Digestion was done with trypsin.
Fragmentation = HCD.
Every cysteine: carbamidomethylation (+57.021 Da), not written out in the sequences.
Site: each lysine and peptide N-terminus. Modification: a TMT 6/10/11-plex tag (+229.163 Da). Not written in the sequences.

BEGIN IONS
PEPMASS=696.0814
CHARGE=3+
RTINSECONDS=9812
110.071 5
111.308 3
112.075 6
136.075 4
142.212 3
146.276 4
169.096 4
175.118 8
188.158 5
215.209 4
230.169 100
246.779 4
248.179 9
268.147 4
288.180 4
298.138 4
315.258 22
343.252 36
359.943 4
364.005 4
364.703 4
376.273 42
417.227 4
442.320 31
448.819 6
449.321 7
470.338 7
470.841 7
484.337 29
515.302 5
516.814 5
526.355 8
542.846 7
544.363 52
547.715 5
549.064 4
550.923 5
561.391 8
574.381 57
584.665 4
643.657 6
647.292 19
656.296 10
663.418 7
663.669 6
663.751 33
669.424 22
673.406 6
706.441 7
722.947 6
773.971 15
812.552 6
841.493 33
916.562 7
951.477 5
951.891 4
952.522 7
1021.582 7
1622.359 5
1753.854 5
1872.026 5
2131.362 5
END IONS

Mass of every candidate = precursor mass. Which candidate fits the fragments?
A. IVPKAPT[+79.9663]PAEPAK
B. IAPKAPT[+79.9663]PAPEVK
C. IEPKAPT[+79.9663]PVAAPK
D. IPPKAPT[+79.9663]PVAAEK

The answer is IVPKAPT[+79.9663]PAEPAK, option A. Matched fragment ions of the b and y series: 8 for A, 2 for B, 3 for C and 2 for D.

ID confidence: 99%
Peak identities: {"int AP": 169.096, "cleaved tag": 230.169, "int PAE": 298.138, "a1": 315.258, "b1": 343.252, "y1": 376.273, "b2": 442.320, "b4++": 448.819, "b4++ 13C": 449.321, "b5++": 484.337, "y3-H2O": 526.355, "y3": 544.363, "b7-H3PO4++": 574.381, "parent-H3PO4+++": 663.418, "y4": 673.406, "b10-H3PO4++": 722.947, "y11-H3PO4++": 773.971, "y6": 841.493, "y8-H3PO4": 1021.582}